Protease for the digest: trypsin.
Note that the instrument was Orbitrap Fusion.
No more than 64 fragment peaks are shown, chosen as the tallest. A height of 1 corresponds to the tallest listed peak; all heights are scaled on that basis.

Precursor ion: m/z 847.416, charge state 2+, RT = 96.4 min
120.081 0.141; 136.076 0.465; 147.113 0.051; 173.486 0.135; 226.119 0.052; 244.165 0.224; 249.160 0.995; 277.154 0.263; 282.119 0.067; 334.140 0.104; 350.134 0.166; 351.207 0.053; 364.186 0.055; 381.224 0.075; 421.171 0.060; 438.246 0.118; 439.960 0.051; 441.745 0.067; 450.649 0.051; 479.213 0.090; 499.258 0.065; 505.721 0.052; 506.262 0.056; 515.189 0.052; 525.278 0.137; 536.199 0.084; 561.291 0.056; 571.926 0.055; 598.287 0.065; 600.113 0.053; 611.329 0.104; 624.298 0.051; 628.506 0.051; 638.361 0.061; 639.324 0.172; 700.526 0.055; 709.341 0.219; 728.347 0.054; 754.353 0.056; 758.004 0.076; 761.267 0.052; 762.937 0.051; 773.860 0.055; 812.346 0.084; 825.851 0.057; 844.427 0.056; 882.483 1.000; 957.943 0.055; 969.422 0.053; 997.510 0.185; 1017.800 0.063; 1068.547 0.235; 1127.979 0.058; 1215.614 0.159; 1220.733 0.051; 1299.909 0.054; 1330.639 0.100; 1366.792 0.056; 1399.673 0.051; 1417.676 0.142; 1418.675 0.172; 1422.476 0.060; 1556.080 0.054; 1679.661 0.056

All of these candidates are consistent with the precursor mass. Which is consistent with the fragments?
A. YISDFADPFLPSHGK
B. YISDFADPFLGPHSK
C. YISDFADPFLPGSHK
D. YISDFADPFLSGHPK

D fits best.

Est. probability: 99%
Assigned peaks:
147.113	y1
244.165	y2
381.224	y3
438.246	y4
525.278	y5
638.361	y6
882.483	y8
441.745	y8^2+
997.510	y9
499.258	y9^2+
1068.547	y10
1215.614	y11
1330.639	y12
1417.676	y13
709.341	y13^2+
277.154	b2
364.186	b3
479.213	b4
812.346	b7
1399.673	y13-H2O
249.160	a2
282.119	SGH internal
334.140	DFA internal
350.134	SDF internal
421.171	SDFA internal
639.324	PFLSGH internal
120.081	imm. F
136.076	imm. Y
1418.675	y13 iso1